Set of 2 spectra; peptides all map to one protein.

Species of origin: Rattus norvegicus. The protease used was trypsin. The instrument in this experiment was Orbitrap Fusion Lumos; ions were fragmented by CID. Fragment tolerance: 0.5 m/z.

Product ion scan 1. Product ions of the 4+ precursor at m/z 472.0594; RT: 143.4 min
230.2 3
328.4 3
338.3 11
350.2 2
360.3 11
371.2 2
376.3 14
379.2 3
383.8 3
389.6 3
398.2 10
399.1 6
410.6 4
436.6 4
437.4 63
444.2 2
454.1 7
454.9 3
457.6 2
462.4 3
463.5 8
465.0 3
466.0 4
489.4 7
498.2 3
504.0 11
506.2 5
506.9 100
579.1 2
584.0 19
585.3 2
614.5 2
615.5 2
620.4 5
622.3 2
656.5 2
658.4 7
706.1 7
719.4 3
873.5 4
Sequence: (tmt)-VALAAK(tmt)PGPFVK(tmt) (prob. 0.99)
Matched peaks: 360.3: y(4)^2, 376.3: y(1), 437.4: y(6)^2, 506.9: b(6)^2, 584.0: b(8)^2, 706.1: b(10)^2, 719.4: y(4), 873.5: y(6)

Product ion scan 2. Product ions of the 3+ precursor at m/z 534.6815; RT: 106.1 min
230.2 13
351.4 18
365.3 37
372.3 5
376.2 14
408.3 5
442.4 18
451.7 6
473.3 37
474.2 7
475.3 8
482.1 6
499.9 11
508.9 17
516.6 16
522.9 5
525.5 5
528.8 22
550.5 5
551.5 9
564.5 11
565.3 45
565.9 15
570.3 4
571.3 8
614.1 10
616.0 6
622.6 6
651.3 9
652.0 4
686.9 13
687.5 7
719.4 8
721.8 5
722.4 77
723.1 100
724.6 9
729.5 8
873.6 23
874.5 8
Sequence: (tmt)-AAK(tmt)PGPFVK(tmt) (prob. 0.99)
Matched peaks: 365.3: b(3)^2, 372.3: b(2), 376.2: y(1), 442.4: b(5)^2, 475.3: y(2), 528.8: parent-H2O^3, 564.5: b(7)^2, 614.1: b(8)^2, 616.0: y(7)^2, 622.6: y(3), 651.3: y(8)^2, 719.4: y(4), 729.5: b(3), 873.6: y(6), 874.5: y(6) isotope

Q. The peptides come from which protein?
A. Adenylyl cyclase-associated protein 1 (Cap1, Q08163).

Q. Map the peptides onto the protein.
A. VALAAKPGPFVK (143-154), AAKPGPFVK (146-154).

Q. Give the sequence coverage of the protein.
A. In residues: 12 of 474, or 3%.